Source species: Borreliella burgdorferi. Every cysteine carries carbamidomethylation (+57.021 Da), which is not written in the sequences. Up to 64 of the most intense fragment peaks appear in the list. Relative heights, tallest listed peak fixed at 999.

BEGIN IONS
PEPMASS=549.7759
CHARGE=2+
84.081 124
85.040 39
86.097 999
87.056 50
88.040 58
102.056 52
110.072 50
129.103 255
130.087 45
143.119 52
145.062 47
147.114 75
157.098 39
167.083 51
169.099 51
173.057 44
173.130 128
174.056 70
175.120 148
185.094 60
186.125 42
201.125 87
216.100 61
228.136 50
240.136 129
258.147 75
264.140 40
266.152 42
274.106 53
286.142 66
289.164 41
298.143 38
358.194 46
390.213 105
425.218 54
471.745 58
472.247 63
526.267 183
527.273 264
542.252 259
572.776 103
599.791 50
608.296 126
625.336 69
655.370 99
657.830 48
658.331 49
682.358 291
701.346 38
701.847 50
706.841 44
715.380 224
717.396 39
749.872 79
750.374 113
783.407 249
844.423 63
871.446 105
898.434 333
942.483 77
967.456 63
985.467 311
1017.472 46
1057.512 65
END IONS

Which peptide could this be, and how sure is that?
  LSN(deam)LYVNM(ox)K, probability 90%

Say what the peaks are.
147.114 [y(1)+ +K], 783.407 [y(6)+], 898.434 [y(7)+ +N(deam)], 985.467 [y(8)+ +S], 201.125 [b(2)+ +LS], 129.103 [y(1)-H2O+], 130.087 [y(1)-NH3+], 967.456 [y(8)-H2O+], 298.143 [b(3)-H2O+], 173.130 [a(2)+], 84.081 [imm. K-NH3], 86.097 [imm. L/I], 87.056 [imm. N]

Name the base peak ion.
The signal at m/z 86.097 corresponds to imm. L/I, namely the immonium ion of leucine or isoleucine.